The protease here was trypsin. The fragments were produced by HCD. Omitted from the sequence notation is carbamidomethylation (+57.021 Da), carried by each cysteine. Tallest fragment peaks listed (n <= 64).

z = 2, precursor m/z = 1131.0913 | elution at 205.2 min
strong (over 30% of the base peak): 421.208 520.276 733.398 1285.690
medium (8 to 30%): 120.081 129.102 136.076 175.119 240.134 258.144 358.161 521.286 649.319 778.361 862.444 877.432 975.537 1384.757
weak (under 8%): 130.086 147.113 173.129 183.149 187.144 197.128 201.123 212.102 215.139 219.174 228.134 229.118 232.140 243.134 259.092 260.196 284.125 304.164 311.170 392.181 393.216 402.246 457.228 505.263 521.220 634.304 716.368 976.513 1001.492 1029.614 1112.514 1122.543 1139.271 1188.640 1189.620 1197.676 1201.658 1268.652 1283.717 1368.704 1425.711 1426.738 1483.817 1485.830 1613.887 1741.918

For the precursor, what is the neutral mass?
It is 2260.168 Da, since (m/z − 1.00728) × 2 gives that value.

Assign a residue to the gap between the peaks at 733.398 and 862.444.
The gap amounts to 129.046; the matching residue is glutamate (E) at residue mass 129.043.

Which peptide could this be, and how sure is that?
[+43.0058]-TLYVEEVVPNVIEPSFGLGR (confidence 0.99)

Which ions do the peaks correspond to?
120.081 [F immonium]; 136.076 [Y immonium]; 175.119 [y1]; 197.128 [internal-VP]; 201.123 [internal-VE-CO]; 212.102 [internal-PN]; 215.139 [internal-IE-CO]; 228.134 [internal-GLG]; 229.118 [internal-VE]; 232.140 [y2]; 240.134 [b2-H2O]; 243.134 [internal-IE]; 258.144 [b2]; 259.092 [internal-EE]; 311.170 [internal-VPN]; 358.161 [internal-VEE]; 392.181 [internal-YVE]; 393.216 [a3]; 402.246 [y4]; 421.208 [b3]; 457.228 [internal-VEEV]; 505.263 [internal-LYVE]; 520.276 [b4]; 521.220 [internal-YVEE]; 649.319 [b5]; 716.368 [y7-NH3]; 733.398 [y7]; 778.361 [b6]; 862.444 [y8]; 877.432 [b7]; 975.537 [y9]; 1188.640 [y11]; 1268.652 [b11-H2O]; 1285.690 [y12]; 1384.757 [y13]; 1483.817 [y14]; 1741.918 [y16]

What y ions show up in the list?
y1, y2, y4, y7, y8, y9, y11, y12, y13, y14 and y16.